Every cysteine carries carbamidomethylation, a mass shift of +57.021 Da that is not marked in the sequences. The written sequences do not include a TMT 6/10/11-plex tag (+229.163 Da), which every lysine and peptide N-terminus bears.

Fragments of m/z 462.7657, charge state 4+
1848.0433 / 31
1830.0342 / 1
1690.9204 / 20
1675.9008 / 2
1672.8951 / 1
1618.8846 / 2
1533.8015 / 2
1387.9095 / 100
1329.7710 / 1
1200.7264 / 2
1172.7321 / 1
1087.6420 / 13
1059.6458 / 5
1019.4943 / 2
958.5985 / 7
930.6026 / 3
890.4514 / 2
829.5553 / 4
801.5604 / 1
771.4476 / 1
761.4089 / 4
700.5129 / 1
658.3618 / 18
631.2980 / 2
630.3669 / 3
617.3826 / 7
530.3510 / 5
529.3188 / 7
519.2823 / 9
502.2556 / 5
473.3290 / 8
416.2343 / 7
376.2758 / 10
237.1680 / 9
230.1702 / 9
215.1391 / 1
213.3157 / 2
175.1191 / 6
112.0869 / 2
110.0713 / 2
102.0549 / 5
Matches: {"KLEEELEGMRR": 0.99}
Modifications: only the fixed ones | Chemical formula: C73[13C]8H140N20[15N]2O24S | Theoretical neutral mass: 1847.0341 Da | Species: Homo sapiens | Neutral mass: 1847.034 Da
Ions assigned: 1848.0433 = parent | 1087.6420 = b5 | 230.1702 = whole tag | 519.2823 = y4 | 958.5985 = b4 | 175.1191 = y1 | 102.0549 = E immonium | 1059.6458 = a5 | 502.2556 = y4-NH3 | 829.5553 = b3 | 761.4089 = y6 | 930.6026 = a4 | 631.2980 = y5-NH3 | 1200.7264 = b6 | 112.0869 = R-NH3 immonium | 1019.4943 = y8 | 890.4514 = y7 | 700.5129 = b2 | 1329.7710 = b7 | 1172.7321 = a6 | 801.5604 = a3

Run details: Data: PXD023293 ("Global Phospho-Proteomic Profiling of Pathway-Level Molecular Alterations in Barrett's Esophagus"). The sample was taken from Homo sapiens. Recorded for this sample: material: esophageal biopsy; multiplexed: Barrett's esophagus, paired adjacent normal and non-Barrett's control biopsies. Cleaved with trypsin. Source instrument: Q Exactive HF-X. Processing: isotope clusters collapsed and converted to charge 1; other peaks left as measured.